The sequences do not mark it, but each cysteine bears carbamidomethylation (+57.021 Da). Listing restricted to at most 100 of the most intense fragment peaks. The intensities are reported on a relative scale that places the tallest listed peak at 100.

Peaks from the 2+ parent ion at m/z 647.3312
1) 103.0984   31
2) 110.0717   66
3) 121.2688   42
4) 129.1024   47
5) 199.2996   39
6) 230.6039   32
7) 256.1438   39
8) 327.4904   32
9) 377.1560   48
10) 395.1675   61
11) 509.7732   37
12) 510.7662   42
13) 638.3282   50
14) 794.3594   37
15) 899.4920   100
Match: EQHPNADKLNK (60%)
Neutral mass: 1292.648 Da
Assigned peaks:
* 899.4920 = y8
* 395.1675 = b3
* 129.1024 = y1-H2O
* 509.7732 = y9-H2O²⁺
* 377.1560 = b3-H2O
* 638.3282 = precursor-H2O²⁺
* 110.0717 = immonium H

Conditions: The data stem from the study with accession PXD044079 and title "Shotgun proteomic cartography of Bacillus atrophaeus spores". Sample source (organism): Bacillus atrophaeus ATCC 9372. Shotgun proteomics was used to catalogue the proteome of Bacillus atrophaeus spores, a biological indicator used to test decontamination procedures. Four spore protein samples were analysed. Conditions of this sample: strain: ATCC 9372; material: spores; extract: SDS-PAGE single band, trypsin digest. Protein digestion was performed with trypsin. Spectra from Q Exactive HF.